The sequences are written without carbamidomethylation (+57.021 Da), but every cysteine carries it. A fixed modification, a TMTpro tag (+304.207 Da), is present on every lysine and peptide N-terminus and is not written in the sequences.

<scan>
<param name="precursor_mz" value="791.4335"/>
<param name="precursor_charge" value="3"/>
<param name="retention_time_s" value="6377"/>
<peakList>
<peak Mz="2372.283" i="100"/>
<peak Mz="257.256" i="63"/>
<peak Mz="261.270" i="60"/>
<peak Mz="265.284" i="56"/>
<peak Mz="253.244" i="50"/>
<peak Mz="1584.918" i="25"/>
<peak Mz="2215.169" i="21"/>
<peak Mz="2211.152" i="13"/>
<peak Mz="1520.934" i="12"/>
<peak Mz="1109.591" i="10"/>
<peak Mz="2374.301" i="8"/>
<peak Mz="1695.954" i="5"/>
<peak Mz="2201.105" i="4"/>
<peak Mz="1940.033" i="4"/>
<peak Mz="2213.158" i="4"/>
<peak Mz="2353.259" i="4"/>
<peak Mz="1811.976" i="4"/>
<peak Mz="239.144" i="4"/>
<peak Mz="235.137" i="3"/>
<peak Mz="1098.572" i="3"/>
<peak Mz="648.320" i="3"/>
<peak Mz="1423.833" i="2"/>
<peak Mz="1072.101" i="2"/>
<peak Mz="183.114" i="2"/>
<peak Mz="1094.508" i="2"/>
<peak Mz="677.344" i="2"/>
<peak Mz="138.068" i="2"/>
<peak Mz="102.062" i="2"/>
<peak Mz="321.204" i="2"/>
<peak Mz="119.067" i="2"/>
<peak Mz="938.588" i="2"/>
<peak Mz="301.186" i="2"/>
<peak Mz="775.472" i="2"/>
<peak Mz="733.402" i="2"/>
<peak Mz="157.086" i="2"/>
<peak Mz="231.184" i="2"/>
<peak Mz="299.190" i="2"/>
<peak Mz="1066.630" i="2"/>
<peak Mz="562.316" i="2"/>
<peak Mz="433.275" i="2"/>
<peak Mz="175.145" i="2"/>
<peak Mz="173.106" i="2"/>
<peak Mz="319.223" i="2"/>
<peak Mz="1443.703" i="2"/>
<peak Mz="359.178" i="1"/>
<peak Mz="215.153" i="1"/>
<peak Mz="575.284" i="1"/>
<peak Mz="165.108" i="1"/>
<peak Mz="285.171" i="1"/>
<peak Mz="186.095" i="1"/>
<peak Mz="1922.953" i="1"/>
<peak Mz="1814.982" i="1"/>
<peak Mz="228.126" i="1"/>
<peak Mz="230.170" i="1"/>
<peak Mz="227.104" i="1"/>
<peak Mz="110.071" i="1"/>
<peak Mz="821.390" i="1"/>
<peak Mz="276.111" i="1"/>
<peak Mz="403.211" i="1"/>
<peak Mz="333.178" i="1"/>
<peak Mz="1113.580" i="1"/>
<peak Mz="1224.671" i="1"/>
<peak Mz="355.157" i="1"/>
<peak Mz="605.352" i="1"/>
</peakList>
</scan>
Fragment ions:
| m/z | ion |
|---|---|
| 433.275 | b1 |
| 562.316 | b2 |
| 677.344 | b3 |
| 821.390 | b5 |
| 938.588 | y5 |
| 1066.630 | y6 |
| 1094.508 | b7 |
| 1695.954 | y12 |
| 1940.033 | y14 |
| 2372.283 | p |
Best hit: QEDGSLCLVQFPSRK, probable
Mass error: -1.2 ppm
Intensity explained: 23%
Backbone bonds with an ion: 7 of 14
Organism: Cricetulus griseus
Neutral mass: 2371.279 Da
Order taken from the database: G4-S5, L6-C7, L8-V9, F11-K15

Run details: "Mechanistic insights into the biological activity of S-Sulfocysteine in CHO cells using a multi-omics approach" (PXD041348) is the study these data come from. In terms of species, the sample is from Cricetulus griseus. Sample conditions: run type: fraction series; strain: CHO-K1 GS; material: cells; extract: tryptic peptides, high pH reversed-phase fraction; fraction: fraction 3. Protease used: trypsin. Instrument = timsTOF Pro.